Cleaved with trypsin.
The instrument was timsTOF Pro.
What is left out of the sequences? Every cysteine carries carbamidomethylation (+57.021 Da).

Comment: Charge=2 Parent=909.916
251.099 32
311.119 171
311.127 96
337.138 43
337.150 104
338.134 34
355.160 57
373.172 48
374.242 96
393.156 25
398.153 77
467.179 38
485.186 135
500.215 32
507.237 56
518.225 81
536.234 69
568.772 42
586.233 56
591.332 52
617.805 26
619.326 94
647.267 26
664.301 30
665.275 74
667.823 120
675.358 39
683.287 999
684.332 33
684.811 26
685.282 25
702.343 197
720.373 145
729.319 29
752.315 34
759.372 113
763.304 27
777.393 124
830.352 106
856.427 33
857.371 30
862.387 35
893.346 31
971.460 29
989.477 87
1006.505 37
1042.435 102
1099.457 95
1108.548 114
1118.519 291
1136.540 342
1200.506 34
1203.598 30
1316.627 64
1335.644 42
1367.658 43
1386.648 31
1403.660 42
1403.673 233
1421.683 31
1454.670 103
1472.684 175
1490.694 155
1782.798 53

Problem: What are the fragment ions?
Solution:
311.13  y2
338.13  SSY internal
373.17  PTSS internal
374.24  b3
393.16  FMN internal
398.15  y3
467.18  y4-H2O
485.19  y4
536.23  PTSSY internal
586.23  y5
591.33  a5
619.33  b5
665.28  y6-H2O
683.29  y6
720.37  b6
777.39  b7
830.35  y7
856.43  b8-H2O
971.46  b9-H2O
989.48  b9
1042.44  y9
1099.46  y10
1108.55  a10
1136.54  b10
1200.51  y11
1316.63  b12-H2O
1403.66  b13-H2O
1421.68  b13
1490.69  b14-H2O

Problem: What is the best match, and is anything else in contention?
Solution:
#1 ILFMNTGPDFPTSSYE	0.99